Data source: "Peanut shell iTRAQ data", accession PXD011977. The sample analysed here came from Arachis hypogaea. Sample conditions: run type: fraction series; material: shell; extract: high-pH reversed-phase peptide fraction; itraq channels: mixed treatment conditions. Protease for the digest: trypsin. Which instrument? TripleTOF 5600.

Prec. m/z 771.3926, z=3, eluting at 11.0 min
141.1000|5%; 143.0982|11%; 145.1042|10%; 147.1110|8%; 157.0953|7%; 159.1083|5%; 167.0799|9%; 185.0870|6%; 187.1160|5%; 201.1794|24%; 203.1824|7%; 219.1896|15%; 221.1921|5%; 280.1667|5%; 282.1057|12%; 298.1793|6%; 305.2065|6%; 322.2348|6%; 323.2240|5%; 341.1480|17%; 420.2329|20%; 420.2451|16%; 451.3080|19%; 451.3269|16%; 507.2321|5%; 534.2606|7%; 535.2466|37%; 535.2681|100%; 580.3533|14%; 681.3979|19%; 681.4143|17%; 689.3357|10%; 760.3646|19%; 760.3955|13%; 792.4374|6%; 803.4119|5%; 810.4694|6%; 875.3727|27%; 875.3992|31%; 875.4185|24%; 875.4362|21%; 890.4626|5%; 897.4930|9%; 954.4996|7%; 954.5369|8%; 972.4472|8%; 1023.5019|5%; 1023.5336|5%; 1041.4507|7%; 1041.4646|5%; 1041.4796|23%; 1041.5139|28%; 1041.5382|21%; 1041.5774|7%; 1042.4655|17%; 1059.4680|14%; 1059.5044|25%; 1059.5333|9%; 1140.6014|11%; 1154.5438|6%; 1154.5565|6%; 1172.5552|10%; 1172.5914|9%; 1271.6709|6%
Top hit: (itraq8)-DDPGADPSIVSGSETEK(itraq8) 99%
Formula: C83[13C]14H158N24[15N]2O38; Monoisotopic mass: 2311.1641 Da; Bond coverage: 14 of 16; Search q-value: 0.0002
Explained peaks:
280.1667  PSI-H2O internal
298.1793  PSI internal
341.1480  DPGA internal
420.2451  b1
451.3269  y1
535.2681  b2
580.3533  y2
681.4143  y3
689.3357  b4
760.3646  b5
792.4374  y4-H2O
803.4119  y13-H2O 2+
875.3992  b6
897.4930  y5
954.4996  y6
972.4472  b7
1023.5336  y7-H2O
1041.4796  b8-H2O
1041.5382  y7
1059.5044  b8
1140.6014  y8
1154.5565  b9-H2O
1172.5914  b9